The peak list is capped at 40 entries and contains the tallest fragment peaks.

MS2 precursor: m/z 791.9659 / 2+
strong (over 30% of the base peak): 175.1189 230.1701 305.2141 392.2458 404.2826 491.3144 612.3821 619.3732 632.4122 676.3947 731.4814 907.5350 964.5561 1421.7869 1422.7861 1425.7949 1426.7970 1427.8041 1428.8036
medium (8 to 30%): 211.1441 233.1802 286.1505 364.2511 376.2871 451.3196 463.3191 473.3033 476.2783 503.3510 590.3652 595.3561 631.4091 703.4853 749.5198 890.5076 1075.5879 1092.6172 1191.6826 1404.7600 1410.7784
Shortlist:
#1 [TMTpro]-SVQGPPTPLVQR [confident, 99%]
Chemical formula: C64[13C]7H120N18[15N]2O20; Monoisotopic mass: 1581.9163 Da; Share of listed intensity explained: 45%; Cleavages seen: 6 of 11; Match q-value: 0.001; Neutral mass: 1581.917 Da; Stretches of unproven order: P5-T7, P8-Q11
Assigned peaks: {"y1": 175.1189, "internal PL": 211.1441, "y2-NH3": 286.1505, "tag ion": 305.2141, "a1": 364.2511, "b1": 392.2458, "a2": 463.3191, "b2-H2O": 473.3033, "b2": 491.3144, "y5-NH3": 595.3561, "y5": 612.3821, "b3": 619.3732, "b4": 676.3947, "y8-NH3": 890.5076, "y8": 907.5350, "y9": 964.5561, "y10-NH3": 1075.5879, "y10": 1092.6172, "y11": 1191.6826}

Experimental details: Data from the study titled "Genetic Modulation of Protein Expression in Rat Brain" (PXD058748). organism=Rattus norvegicus. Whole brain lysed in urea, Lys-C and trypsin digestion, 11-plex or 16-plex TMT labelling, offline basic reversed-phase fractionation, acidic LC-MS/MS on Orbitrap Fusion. Conditions of this sample: material: whole brain. enzyme=trypsin. These are HCD spectra acquired on Orbitrap Fusion.